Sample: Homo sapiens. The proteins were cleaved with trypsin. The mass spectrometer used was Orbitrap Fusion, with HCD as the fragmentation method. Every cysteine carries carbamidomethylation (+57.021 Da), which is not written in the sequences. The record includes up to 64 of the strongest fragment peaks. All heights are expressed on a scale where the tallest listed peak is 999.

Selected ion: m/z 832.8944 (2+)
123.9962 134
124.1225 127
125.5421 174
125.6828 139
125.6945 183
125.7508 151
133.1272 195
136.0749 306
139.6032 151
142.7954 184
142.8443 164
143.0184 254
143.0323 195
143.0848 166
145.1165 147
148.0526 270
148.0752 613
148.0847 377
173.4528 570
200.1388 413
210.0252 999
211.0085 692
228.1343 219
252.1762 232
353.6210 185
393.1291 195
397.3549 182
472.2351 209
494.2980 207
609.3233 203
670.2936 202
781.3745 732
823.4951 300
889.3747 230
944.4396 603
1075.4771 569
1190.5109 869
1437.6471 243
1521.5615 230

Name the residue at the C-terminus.
R = arginine.

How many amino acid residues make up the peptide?
A total of 14 residues.

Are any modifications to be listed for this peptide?
Yep: a SILAC label on K4 and a heavy SILAC label on R14.

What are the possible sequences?
* NLDK[+4.0251]DMYGDDLEAR[+6.0201] [firm, 99%]

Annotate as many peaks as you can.
136.0749 is immonium Y; 200.1388 is a2; 228.1343 is b2; 252.1762 is y2; 494.2980 is y4; 609.3233 is y5; 781.3745 is y7; 944.4396 is y8; 1075.4771 is y9; 1190.5109 is y10; 1437.6471 is y12

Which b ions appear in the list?
b2.

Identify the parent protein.
SNW domain-containing protein 1 (SNW1, Q13573), residues 453 to 466.